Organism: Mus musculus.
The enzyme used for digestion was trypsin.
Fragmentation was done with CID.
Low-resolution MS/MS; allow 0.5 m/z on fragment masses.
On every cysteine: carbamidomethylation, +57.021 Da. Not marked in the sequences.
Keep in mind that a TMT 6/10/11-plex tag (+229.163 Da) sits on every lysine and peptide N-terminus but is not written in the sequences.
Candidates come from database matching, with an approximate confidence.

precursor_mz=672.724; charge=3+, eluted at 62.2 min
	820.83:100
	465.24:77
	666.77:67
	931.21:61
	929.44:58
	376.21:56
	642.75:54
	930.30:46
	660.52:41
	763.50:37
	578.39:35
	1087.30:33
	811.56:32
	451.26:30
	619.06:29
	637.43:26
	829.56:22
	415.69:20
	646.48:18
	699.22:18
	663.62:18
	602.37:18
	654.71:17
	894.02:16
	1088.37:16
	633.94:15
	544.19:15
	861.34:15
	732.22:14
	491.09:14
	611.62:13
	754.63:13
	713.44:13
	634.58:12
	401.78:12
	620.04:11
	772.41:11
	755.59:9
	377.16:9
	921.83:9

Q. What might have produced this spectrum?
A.
1) ENKVPEELQDK (99%)

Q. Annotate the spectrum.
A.
376.21: y1
377.16: y1 M+1
415.69: b3 2+
465.24: b4 2+
491.09: y2
544.19: y7 2+
578.39: b6 2+
619.06: y3
620.04: y3 M+1
633.94: b7-H2O 2+
642.75: b7 2+
666.77: p-H2O 3+
699.22: b8 2+
732.22: y4
763.50: b9 2+
772.41: y9 2+
820.83: b10 2+
829.56: y10 2+
861.34: y5
929.44: b4
1087.30: y7
1088.37: y7 M+1